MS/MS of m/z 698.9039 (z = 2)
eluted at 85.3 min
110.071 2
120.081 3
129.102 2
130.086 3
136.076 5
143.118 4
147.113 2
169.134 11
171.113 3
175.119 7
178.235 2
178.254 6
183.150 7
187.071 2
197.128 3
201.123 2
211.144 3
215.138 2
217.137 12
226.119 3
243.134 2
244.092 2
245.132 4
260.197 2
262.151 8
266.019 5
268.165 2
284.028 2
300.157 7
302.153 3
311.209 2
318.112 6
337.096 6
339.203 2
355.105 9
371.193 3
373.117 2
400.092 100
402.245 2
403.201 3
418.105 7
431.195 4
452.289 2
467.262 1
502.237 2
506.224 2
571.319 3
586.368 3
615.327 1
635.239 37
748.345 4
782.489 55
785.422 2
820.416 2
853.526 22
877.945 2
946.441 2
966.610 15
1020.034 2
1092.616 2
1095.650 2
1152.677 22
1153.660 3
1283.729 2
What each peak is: 175.119: y1 | 402.245: y4 | 586.368: y6 | 782.489: y8 | 853.526: y9 | 966.610: y10 | 1095.650: y11 | 1152.677: y12 | 245.132: b2 | 302.153: b3 | 431.195: b4 | 217.137: a2 | 403.201: a4 | 268.165: int APV | 300.157: int GEL | 318.112: int MGE | 339.203: int APVA | 371.193: int GELA | 452.289: int PVALA
Possible peptides:
1) LMGELAPVALAVGR (confidence 99%)
Mods: none | Elemental formula: C62H109N17O17S | Monoisotopic mass: 1395.7908 Da | Backbone bonds with an ion: 8 of 13 | Observed mass: 1395.793 Da | Order not fixed by the main ion series: L1-M2, P7-V8, A9-L10, A11-G13

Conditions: The sample derives from Moorella thermoacetica ATCC 39073. Experimental condition: strain: ATCC 39073. Peptides were produced with trypsin as the protease. Instrument and fragmentation method: Orbitrap Fusion Lumos, HCD.